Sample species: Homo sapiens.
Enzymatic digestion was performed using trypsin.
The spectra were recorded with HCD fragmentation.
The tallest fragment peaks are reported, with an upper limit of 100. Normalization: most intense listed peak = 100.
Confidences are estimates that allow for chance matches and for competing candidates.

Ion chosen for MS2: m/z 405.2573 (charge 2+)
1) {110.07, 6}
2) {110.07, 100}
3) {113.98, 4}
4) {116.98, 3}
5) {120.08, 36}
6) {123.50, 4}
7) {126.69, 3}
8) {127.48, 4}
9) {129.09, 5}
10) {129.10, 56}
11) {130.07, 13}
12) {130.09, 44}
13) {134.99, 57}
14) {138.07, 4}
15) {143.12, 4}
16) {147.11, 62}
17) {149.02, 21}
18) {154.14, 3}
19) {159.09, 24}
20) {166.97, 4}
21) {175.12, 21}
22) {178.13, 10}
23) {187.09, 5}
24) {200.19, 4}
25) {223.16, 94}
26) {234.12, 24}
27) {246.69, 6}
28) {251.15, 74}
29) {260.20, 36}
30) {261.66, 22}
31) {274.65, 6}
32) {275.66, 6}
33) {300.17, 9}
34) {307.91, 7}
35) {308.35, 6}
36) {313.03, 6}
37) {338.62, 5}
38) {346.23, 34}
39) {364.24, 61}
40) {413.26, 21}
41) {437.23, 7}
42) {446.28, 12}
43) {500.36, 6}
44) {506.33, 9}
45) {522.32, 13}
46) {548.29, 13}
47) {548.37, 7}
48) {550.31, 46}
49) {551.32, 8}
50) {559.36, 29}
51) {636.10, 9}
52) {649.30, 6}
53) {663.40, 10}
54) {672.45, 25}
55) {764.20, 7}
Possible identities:
  HIIWLK	about even, 45%
  HILWLK	about even, 45%
I/L variants: identical fragment masses.
Measured neutral mass: 808.500 Da
Matched peaks under the best match: y1 at 147.11; y2 at 260.20; y3 at 446.28; y4 at 559.36; y5 at 672.45; b2 at 251.15; b3 at 364.24; b4 at 550.31; b4 2+ at 275.66; b5 at 663.40; y1-H2O at 129.10; y1-NH3 at 130.09; b3-H2O at 346.23; a2 at 223.16; a4 at 522.32; int(IW) at 300.17; int(IIW) at 413.26; H immonium at 110.07; W immonium at 159.09